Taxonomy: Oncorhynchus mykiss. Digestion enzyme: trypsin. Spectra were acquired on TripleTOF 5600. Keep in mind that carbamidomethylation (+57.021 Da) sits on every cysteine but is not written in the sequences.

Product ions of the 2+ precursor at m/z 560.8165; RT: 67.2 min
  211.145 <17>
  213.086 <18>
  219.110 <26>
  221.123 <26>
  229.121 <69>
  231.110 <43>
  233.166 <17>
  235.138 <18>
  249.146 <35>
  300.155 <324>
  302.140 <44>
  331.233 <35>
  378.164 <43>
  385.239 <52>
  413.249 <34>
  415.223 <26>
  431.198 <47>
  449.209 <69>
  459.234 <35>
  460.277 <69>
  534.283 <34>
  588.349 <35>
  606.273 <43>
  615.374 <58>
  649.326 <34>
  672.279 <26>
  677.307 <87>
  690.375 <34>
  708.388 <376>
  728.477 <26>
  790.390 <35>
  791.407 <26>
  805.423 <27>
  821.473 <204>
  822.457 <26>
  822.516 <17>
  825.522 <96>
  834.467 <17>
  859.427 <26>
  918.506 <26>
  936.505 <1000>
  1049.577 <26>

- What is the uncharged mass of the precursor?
  Take the m/z, subtract 1.00728, multiply what remains by 2, and you get 1119.618 Da.

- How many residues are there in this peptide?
  10 residues.

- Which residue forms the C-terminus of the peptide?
  K (lysine).

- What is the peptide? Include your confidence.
  ALDLFTEAIK
Reliability: very strong, 99%

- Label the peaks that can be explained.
  331.233,y3 +AIK
460.277,y4 +E
708.388,y6 +FT
821.473,y7 +L
936.505,y8 +D
1049.577,y9 +L
300.155,b3 +ALD
790.390,b7
690.375,y6-H2O
918.506,y8-H2O
378.164,internal-FTE

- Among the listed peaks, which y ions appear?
  y3, y4, y6, y7, y8 and y9.

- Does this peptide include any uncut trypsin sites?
  None present.

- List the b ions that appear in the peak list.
  b3 and b7.